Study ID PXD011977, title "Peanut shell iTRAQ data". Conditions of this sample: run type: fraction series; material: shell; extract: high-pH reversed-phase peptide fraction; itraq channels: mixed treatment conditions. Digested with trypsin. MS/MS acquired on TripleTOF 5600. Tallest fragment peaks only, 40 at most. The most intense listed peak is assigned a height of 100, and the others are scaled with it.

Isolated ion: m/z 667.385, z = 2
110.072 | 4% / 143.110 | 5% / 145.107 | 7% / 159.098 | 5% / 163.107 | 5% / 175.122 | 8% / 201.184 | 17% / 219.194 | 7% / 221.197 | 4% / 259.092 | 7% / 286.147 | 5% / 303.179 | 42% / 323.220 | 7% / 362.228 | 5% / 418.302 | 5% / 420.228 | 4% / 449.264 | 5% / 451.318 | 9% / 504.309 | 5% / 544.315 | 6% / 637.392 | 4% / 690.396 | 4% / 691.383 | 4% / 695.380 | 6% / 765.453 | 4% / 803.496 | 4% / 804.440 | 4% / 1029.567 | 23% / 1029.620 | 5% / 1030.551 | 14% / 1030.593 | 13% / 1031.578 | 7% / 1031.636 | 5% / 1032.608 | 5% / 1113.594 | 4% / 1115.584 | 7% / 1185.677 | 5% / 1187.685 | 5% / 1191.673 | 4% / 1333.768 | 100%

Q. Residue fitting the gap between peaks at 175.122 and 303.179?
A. The separation is 128.057, consistent with glutamine (Q) at residue mass 128.059.

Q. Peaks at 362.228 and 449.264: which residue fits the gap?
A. The interval measures 87.036 and matches serine (S), residue mass 87.032.

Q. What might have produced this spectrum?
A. (itraq8)-GSLQLLDQR
Confidence: firm
Alternative assignments: none close

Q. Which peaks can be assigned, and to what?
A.
- 175.122: y1
- 286.147: y2-NH3
- 303.179: y2
- 362.228: b1
- 449.264: b2
- 690.396: b4
- 803.496: b5
- 1333.768: p

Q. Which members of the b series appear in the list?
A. b1, b2, b4 and b5.